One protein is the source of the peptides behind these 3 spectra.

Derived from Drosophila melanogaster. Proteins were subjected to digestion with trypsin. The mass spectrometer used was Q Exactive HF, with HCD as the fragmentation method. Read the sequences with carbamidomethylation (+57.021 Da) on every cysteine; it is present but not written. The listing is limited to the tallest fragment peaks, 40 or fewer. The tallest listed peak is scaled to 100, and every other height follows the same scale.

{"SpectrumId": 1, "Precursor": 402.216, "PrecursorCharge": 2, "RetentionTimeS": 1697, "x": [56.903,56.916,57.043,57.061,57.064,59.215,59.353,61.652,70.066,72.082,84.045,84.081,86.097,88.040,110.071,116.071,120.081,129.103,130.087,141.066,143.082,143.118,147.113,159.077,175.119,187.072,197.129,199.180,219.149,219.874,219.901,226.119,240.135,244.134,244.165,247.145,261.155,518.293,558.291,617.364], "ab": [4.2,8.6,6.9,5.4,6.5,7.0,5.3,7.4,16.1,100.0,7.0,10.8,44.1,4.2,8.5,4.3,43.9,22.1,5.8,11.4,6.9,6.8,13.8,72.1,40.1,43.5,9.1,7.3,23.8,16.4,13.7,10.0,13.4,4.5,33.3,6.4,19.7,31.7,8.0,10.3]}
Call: DAVGSLNK [98%]
Fragment annotation:
mz,ion
147.113,y1
261.155,y2
518.293,y5
617.364,y6
187.072,b2
129.103,y1-H2O
130.087,y1-NH3
244.134,y2-NH3
88.040,a1
159.077,a2
72.082,imm V
84.081,imm K-NH3
86.097,imm L/I

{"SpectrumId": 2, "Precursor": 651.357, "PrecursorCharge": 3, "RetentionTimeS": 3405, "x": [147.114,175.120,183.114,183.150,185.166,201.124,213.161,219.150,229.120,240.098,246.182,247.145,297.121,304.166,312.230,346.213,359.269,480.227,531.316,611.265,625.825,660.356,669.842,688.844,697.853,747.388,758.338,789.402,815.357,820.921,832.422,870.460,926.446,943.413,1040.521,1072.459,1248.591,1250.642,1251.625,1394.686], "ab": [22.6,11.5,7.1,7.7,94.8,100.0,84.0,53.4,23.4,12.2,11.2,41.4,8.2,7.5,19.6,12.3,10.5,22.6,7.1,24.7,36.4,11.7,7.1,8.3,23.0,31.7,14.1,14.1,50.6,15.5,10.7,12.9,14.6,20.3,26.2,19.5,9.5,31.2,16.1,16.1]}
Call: IVVFVGSPINHEEGDLVK [99%]
Fragment annotation:
mz,ion
147.114,y1
246.182,y2
359.269,y3
531.316,y5
660.356,y6
789.402,y7
1250.642,y11
625.825,y11 2+
1394.686,y13
697.853,y13 2+
747.388,y14 2+
820.921,y15 2+
870.460,y16 2+
213.161,b2
312.230,b3
688.844,y13-H2O 2+
185.166,a2
219.150,internal VF-CO
247.145,internal VF
304.166,internal FVG
346.213,internal VVF
Probably mixed in: DIEQGFMSMSR (2+, m/z 650.79): y1 175.120, b2 229.120, y4 480.227, y5 611.265, y6 758.338, y7 815.357, y8 943.413, y9 1072.459

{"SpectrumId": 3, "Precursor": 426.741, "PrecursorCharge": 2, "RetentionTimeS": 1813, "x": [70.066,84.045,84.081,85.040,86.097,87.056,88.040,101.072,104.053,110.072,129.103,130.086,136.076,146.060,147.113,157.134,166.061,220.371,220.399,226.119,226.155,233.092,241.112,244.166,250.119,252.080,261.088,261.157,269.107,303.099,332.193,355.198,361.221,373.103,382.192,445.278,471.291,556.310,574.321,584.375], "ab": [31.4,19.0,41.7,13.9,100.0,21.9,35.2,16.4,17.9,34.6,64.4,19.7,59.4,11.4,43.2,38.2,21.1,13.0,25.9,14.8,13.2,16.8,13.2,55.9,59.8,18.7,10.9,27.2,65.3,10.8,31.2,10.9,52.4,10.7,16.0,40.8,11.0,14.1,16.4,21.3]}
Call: MHLVQPK [99%]
Fragment annotation:
mz,ion
147.113,y1
244.166,y2
471.291,y4
584.375,y5
361.221,y6 2+
269.107,b2
382.192,b3
129.103,y1-H2O
130.086,y1-NH3
226.155,y2-H2O
355.198,y3-NH3
241.112,a2
226.119,internal QP
70.066,imm P
84.045,imm Q-NH3
84.081,imm K-NH3
86.097,imm L/I
101.072,imm Q
104.053,imm M
110.072,imm H

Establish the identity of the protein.
26S proteasome non-ATPase regulatory subunit 4 (Rpn10, P55035).

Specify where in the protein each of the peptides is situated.
MHLVQPK (75-81), IVVFVGSPINHEEGDLVK (109-126), DAVGSLNK (375-382).

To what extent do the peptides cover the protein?
33 of its 396 residues (8%).